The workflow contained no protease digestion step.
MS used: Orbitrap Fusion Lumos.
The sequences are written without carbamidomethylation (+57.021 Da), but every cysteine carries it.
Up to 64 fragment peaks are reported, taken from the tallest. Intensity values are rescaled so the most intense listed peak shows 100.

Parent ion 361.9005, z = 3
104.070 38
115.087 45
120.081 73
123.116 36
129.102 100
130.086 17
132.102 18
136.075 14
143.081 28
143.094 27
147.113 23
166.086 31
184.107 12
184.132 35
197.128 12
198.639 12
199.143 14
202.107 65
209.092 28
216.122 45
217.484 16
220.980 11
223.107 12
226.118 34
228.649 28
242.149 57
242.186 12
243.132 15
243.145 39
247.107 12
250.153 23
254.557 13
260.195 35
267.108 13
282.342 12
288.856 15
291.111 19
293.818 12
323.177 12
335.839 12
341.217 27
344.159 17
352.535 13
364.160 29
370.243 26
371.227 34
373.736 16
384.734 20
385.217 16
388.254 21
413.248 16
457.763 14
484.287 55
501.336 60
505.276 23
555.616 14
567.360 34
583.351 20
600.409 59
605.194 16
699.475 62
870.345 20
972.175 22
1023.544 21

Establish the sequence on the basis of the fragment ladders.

The precursor, m/z 361.9005 with charge state 3+, has neutral mass 1082.680 Da.

In the y series, reading runs from the C-terminus and begins at water plus a proton (19.018):
y1 147.113: +128.095 = K
y2 260.195: +113.082 = L/I
y3 388.254: +128.059 = Q
y4 501.336: +113.082 = L/I
y5 600.409: +99.073 = V
y6 699.475: +99.066 = V
End of the y ladder to MH+: 384.21 = a gap, left open

Reading the b ions from the N-terminus, with a proton (1.007) as the start:
b2 143.081: +142.074 = perhaps A + A
b4 385.217: +242.136 = maybe E + L/I, or K + N; order not shown
b5 484.287: +99.070 = V
b6 583.351: +99.064 = V

So far the sequence reads [142.074 Da][242.136 Da]VVLQLK, with masses in place of the unread parts. Mass does not tell L from I, so L stands for either.

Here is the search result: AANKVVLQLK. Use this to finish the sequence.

- AA: calculated 142.074, observed 142.074
- NK: calculated 242.138, observed 242.136
Total: 1082.681 Da calculated, 1082.680 Da from the precursor.

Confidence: near certain
Interpreted peaks: y1-H2O at 129.102, y6 at 699.475, y4 at 501.336, y5 at 600.409, b5 at 484.287, a2 at 115.087, y2 at 260.195, y3-NH3 at 371.227, b2 at 143.081, internal-VLQ at 341.217, y3-H2O at 370.243, y1 at 147.113, y3 at 388.254, b6 at 583.351, y1-NH3 at 130.086, internal-ANKV at 413.248, b4 at 385.217, b4-H2O++ at 184.107, y2-H2O at 242.186